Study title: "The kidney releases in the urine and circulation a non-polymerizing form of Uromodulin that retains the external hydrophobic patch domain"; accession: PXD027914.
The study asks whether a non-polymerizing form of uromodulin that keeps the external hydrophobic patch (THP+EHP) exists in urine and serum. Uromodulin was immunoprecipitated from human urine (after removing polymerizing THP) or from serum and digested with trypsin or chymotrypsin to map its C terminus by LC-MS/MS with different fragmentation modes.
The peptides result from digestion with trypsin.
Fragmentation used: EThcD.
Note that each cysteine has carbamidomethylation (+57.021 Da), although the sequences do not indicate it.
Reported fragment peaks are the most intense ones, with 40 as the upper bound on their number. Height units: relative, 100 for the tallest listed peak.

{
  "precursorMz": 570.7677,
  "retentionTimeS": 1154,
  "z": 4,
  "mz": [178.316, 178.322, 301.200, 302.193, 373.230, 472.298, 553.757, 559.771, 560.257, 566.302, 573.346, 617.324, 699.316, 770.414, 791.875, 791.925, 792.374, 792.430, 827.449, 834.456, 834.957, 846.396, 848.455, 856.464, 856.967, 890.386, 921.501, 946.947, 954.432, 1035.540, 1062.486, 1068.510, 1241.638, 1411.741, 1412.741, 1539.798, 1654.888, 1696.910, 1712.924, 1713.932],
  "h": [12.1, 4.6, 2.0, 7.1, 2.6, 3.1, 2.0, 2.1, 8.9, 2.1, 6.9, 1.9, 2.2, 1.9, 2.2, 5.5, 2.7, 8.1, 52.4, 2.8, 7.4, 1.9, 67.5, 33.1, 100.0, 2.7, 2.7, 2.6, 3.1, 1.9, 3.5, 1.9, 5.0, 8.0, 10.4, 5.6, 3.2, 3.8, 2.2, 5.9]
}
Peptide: INEKDNDLTAQHEGEPQGER
Match confidence: probable
Mods: none; Mass error: +0.1 ppm; Precursor neutral mass: 2279.042 Da; Order taken from the database: I1-E3, N6-D7, L8-G14, E15-R20
Fragment annotation: {"c5": 617.32, "z6": 699.32, "c14++": 791.88, "c14++ isotope": 792.37, "c7": 846.40, "z16++": 890.39, "z17++": 954.43}